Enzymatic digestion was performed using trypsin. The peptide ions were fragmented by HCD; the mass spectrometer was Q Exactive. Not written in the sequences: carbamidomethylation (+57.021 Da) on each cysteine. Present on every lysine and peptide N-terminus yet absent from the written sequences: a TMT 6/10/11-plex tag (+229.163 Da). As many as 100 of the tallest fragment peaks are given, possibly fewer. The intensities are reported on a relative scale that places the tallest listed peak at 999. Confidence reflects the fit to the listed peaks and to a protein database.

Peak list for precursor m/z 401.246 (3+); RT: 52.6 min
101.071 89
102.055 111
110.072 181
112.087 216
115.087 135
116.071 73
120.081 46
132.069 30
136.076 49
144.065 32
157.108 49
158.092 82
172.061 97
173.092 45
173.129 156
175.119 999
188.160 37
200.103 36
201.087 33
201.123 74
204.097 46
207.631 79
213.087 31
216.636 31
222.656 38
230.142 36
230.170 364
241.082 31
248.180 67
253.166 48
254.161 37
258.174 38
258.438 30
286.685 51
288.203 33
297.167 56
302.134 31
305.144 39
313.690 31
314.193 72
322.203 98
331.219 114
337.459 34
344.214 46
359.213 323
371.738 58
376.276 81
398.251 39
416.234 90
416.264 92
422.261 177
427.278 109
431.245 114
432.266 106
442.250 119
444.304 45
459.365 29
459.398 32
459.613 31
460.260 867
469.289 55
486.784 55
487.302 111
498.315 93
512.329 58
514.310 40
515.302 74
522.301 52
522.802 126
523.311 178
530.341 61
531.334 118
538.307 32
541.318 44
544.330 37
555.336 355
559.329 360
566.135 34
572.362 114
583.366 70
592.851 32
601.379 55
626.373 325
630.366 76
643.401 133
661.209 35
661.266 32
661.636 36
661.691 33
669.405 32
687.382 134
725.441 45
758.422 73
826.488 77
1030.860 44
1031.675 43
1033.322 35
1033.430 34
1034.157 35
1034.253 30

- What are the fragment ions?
  175.12 y1 +R; 331.22 y2 +R; 444.30 y3 +L; 222.66 y3++; 258.17 y4++ +A; 572.36 y5 +G; 286.69 y5++; 643.40 y6 +A; 322.20 y6++; 371.74 y7++ +V; 422.26 y8++ +T; 359.21 b1 +E; 460.26 b2 +T; 559.33 b3 +V; 630.37 b4 +A; 687.38 b5 +G; 758.42 b6 +A; 514.31 b8++ +LR; 157.11 y1-H2O; 158.09 y1-NH3; 314.19 y2-NH3; 427.28 y3-NH3; 498.32 y4-NH3; 555.34 y5-NH3; 626.37 y6-NH3; 313.69 y6-NH3++; 725.44 y7-NH3; 826.49 y8-NH3; 442.25 b2-H2O; 541.32 b3-H2O; 432.27 a2; 531.33 a3; 173.13 int(TV-CO); 200.10 int(AGA); 201.12 int(TV); 398.25 int(GALR); 102.06 E immonium; 112.09 R-NH3 immonium; 230.17 tag ion

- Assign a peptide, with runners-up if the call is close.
  1. ETVAGALRR, 99%

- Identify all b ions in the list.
  b1, b2, b3, b4, b5, b6 and b8.